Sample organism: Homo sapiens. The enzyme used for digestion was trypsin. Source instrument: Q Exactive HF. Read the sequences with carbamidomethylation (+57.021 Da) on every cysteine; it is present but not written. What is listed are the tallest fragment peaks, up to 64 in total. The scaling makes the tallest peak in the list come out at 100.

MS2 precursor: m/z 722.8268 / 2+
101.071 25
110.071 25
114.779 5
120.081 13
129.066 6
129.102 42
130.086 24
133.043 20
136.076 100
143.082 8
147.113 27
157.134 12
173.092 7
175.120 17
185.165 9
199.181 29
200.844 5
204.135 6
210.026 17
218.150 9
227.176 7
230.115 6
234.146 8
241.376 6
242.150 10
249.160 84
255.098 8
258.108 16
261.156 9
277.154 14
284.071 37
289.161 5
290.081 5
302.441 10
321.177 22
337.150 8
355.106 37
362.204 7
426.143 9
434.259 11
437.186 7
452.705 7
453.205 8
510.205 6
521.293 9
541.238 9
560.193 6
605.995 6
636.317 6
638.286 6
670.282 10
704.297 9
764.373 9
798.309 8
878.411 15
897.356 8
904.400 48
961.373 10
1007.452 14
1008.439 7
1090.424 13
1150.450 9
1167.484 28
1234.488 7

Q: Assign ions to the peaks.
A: 147.11 (y1 +K), 204.14 (y2 +G), 261.16 (y3 +G), 362.20 (y4 +T), 638.29 (y6 +M[Oxidation]E), 798.31 (y7 +C), 961.37 (y8 +Y), 1090.42 (y9 +E), 227.18 (b2 +LL), 129.10 (y1-H2O), 130.09 (y1-NH3), 1167.48 (b9-NH3), 199.18 (a2), 101.07 (immonium Q), 133.04 (immonium C(cam)), 136.08 (immonium Y)

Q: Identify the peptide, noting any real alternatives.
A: LLQEYCM[Oxidation]ETGGK
Estimated confidence: 0.99
Apparently also in the isolation window: YICENQDSISSK (2+, m/z 722.32): 234.15 (y2), 277.15 (b2), 321.18 (y3), 434.26 (y4), 437.19 (b3), 521.29 (y5), 636.32 (y6)